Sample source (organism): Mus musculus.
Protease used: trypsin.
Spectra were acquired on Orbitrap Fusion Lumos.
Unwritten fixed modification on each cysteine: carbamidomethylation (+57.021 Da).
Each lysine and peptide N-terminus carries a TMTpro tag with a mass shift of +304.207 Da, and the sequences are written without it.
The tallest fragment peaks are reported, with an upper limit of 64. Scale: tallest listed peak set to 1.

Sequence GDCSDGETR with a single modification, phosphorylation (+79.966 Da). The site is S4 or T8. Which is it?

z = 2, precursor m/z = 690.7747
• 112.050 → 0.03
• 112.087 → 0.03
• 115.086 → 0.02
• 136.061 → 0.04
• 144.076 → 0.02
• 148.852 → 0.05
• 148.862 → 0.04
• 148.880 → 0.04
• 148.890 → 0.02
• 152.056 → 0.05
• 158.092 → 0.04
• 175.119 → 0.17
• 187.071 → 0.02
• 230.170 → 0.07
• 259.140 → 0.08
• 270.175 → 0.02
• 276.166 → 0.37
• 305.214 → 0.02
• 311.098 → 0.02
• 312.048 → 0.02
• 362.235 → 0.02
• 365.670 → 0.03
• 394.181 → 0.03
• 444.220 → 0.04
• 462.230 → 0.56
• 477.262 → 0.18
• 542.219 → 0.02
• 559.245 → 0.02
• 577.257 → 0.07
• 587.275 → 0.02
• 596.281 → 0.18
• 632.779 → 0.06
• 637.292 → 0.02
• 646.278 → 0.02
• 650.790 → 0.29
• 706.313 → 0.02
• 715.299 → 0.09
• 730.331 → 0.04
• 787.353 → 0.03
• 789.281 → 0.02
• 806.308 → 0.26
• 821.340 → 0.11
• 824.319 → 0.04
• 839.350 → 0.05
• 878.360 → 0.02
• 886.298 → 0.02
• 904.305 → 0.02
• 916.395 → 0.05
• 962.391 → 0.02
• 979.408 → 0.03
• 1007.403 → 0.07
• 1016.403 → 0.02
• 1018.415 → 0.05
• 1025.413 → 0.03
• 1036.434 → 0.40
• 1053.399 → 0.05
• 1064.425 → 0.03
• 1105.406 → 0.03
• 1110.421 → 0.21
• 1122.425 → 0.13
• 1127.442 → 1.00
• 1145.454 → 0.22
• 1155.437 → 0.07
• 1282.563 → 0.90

y2 at 276.166, y4 at 462.230 and y5 at 577.257 will fit S4 but will not fit T8. The site is S4, that is, GDCS[Phospho]DGETR.

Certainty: high, 99%
Assignments: y1 175.119 | y2 276.166 | y4 462.230 | y5 577.257 | b1 362.235 | b2 477.262 | b3 637.292 | y1-17 158.092 | y2-17 259.140 | y4-18 444.220 | y5-18 559.245 | y6-98 646.278 | y7-98 806.308 | b4-98 706.313 | b5-98 821.340 | b6-98 878.360 | b7-98 1007.403 | imm. R-17 112.087 | whole tag 305.214